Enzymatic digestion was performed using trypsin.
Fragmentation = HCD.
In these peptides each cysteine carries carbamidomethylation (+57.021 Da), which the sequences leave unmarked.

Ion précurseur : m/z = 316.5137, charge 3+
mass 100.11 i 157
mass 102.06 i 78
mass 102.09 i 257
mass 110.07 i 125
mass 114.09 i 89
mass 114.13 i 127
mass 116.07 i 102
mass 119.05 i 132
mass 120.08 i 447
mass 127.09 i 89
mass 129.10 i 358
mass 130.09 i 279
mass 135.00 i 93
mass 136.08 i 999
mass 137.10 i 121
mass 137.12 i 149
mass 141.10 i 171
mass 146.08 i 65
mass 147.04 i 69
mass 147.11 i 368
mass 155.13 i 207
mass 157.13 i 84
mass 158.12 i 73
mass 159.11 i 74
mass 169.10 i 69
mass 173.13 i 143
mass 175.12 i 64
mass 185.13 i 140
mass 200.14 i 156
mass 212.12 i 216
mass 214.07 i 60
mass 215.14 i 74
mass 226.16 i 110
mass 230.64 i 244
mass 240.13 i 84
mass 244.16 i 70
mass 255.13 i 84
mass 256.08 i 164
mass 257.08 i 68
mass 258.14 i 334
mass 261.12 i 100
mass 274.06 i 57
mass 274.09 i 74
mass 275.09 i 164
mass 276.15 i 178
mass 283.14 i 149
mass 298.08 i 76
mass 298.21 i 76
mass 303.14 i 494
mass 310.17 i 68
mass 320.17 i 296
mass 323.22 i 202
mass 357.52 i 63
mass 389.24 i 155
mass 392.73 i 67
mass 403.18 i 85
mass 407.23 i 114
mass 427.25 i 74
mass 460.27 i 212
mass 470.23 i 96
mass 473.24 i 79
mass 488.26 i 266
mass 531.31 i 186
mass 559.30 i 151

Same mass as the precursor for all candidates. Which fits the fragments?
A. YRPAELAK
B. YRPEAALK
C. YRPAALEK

YRPAALEK (C). b and y ions with a match: 6 for A, 4 for B and 9 for C.

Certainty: 99%
Peak annotations: imm. E (102.06), y1-H2O (129.10), y1-NH3 (130.09), imm. Y (136.08), y1 (147.11), y4^2 (230.64), internal PAA (240.13), y2-H2O (258.14), y2 (276.15), b2-NH3 (303.14), b2 (320.17), y3 (389.24), y7^2 (392.73), y4 (460.27), b4 (488.26), y5 (531.31), b5 (559.30)